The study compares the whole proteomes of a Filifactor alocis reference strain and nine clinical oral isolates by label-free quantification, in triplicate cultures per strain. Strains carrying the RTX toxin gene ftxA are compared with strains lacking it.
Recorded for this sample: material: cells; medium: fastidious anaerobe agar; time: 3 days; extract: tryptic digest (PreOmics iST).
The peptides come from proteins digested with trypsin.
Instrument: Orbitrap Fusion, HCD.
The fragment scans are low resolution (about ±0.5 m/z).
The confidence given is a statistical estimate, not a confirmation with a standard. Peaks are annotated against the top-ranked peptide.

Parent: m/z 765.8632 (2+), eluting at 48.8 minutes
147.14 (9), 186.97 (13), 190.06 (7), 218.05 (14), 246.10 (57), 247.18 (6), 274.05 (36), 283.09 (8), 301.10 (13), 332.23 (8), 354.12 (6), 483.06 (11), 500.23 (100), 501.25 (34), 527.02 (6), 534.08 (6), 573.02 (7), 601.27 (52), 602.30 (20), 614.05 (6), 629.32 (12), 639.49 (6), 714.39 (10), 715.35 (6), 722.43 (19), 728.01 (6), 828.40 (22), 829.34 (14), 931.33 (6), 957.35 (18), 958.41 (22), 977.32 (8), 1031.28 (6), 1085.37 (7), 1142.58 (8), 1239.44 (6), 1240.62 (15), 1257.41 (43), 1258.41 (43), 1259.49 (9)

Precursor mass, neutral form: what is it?
Using (m/z − 1.00728) × 2, the mass is 1529.712 Da.

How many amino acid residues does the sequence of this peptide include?
It contains 14 residues.

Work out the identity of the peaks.
147.14 -> y1+, 218.05 -> y2+, 332.23 -> y3+, 500.23 -> y5+, 601.27 -> y6+, 714.39 -> y7+, 828.40 -> y8+, 957.35 -> y9+, 1085.37 -> y10+, 1142.58 -> y11+, 1257.41 -> y12+, 629.32 -> y12++, 722.43 -> y13++, 274.05 -> b2+, 1031.28 -> b9+, 1239.44 -> y12-H2O+, 1240.62 -> y12-NH3+, 246.10 -> a2+, 501.25 -> y5+ isotope, 602.30 -> y6+ isotope, 829.34 -> y8+ isotope

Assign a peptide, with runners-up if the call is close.
SWDGQENITPANAK [0.99]